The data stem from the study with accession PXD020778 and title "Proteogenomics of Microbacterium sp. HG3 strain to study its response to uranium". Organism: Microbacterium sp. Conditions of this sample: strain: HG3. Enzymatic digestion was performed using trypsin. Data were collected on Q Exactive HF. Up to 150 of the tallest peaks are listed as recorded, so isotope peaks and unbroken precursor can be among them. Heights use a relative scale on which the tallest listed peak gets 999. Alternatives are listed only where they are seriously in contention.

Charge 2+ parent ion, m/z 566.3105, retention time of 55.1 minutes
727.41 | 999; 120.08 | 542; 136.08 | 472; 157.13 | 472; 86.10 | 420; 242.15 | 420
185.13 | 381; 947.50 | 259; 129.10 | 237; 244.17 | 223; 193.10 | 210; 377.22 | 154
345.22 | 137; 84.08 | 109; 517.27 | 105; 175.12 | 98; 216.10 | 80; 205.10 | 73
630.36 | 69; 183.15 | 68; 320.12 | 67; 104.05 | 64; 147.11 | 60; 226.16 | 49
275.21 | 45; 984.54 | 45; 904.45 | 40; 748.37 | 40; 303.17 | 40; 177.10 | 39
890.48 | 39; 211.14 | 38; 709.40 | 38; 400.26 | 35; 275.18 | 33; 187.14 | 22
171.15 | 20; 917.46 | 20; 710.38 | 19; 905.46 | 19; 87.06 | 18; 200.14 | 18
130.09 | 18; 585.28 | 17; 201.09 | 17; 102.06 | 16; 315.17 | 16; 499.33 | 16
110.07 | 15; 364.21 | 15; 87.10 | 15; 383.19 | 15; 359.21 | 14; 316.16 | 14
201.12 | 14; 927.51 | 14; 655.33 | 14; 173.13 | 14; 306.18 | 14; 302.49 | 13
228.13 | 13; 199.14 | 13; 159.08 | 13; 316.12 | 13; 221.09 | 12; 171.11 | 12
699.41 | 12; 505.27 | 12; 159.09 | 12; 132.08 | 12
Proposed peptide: ALGYPLGDAVR (prob. 99%)
Elemental formula: C51H82N14O15
Calculated mass: 1130.6084 Da
Error: -1.7 ppm
Matched intensity: 64%
Bond coverage: 7 of 10
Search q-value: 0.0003
Precursor neutral mass: 1130.606 Da
Order not shown by the fragments: A1-L2, G7-D8, A9-V10
What each peak is: 86.10 L/I immonium; 87.10 L/I immonium 13C; 136.08 Y immonium; 157.13 a2; 171.11 int(LG); 175.12 y1; 183.15 int(PL-CO); 185.13 b2; 193.10 int(GY-CO); 211.14 int(PL); 221.09 int(GY); 242.15 b3; 345.22 y3; 364.21 y7++; 383.19 int(PLGD); 517.27 y5; 630.36 y6; 709.40 y7-H2O; 710.38 y7-NH3; 727.41 y7; 890.48 y8; 947.50 y9
Another precursor seems to contribute: FGDAELVGVPK (2+), giving 147.11 y1; 205.10 b2; 244.17 y2; 320.12 b3; 400.26 y4; 499.33 y5; 927.51 y9; 984.54 y10